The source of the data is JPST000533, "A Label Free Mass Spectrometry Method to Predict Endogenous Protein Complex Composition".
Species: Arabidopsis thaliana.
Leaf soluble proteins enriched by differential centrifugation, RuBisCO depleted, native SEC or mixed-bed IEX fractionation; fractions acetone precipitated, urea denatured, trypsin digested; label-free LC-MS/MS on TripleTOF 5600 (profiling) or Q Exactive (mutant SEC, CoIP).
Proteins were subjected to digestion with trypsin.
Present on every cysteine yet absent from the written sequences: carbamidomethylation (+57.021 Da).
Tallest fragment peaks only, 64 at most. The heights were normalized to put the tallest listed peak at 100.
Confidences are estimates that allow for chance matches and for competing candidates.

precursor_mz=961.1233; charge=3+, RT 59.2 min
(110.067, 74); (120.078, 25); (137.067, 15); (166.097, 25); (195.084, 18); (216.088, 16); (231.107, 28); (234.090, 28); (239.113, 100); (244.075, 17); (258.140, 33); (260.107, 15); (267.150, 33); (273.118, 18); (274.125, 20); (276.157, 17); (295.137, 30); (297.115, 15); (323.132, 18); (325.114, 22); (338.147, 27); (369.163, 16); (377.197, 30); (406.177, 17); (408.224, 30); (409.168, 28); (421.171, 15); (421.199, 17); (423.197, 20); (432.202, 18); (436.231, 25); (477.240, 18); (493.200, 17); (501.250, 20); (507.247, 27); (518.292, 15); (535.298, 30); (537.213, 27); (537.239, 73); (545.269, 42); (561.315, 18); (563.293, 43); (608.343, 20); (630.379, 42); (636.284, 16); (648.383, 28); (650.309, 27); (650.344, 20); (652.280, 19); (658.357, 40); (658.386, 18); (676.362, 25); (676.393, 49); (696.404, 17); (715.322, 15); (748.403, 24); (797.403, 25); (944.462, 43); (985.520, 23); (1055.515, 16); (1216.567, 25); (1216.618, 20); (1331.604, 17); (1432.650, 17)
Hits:
#1 HTGPGILSM[+15.9949]ANSGPNTNGSQFFICTEK (0.90)
Modifications: oxidation on M9
Calculated mass: 2880.3171 Da
Precursor mass error: +10.7 ppm
Bond coverage: 8 of 26
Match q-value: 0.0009
From protein: Peptidyl-prolyl cis-trans isomerase CYP19-3 (CYP19-3, Q38867)
Protein positions: 99-125
Order taken from the database: H1-T2, G3-I6, L7-N17, G18-Q20, E26-K27
Explained peaks:
immonium F 120.078
b2 239.113
y2-H2O 258.140
int. ANS 273.118
y2 276.157
y3 377.197
b5-H2O 432.202
a6 535.298
y4 537.239
b6 563.293
y5 650.309
b7-H2O 658.357
y7 944.462
y10 1216.567
b15-H2O 1432.650